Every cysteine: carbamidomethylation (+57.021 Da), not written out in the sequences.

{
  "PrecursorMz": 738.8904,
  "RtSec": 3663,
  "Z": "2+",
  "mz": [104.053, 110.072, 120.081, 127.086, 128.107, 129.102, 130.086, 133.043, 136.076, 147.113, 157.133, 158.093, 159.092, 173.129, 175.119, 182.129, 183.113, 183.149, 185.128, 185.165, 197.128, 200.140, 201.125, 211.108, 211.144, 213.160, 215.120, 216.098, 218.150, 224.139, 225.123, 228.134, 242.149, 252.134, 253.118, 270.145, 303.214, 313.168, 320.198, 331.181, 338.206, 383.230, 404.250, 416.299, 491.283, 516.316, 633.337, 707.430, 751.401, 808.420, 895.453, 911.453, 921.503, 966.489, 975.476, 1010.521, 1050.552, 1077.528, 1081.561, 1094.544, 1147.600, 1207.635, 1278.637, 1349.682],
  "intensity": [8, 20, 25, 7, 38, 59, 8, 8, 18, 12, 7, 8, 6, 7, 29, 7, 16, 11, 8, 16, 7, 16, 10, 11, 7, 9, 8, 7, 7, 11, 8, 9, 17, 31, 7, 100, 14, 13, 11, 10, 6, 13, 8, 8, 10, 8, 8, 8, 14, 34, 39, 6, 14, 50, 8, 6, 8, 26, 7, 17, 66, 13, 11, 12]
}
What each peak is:
ion	m/z
a1	128.107
y1-H2O	129.102
y1-NH3	130.086
imm Y	136.076
y1	147.113
y2-H2O	200.140
y2-NH3	201.125
internal ASG	216.098
y2	218.150
internal NI	228.134
a2	242.149
b2-H2O	252.134
b2-NH3	253.118
b2	270.145
b3	383.230
y4	404.250
y5	491.283
y7	751.401
y8	808.420
y9	895.453
y10	966.489
y11-NH3	1077.528
y11	1094.544
y12	1207.635
Possible sequences:
* [Acetyl]-LNIQASGPYSSVAK (likely)
Measured neutral mass: 1475.766 Da

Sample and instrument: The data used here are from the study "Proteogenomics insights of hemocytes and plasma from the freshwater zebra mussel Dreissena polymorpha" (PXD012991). Species of origin: Dreissena polymorpha. The digest was prepared with trypsin. The instrument used was Q Exactive.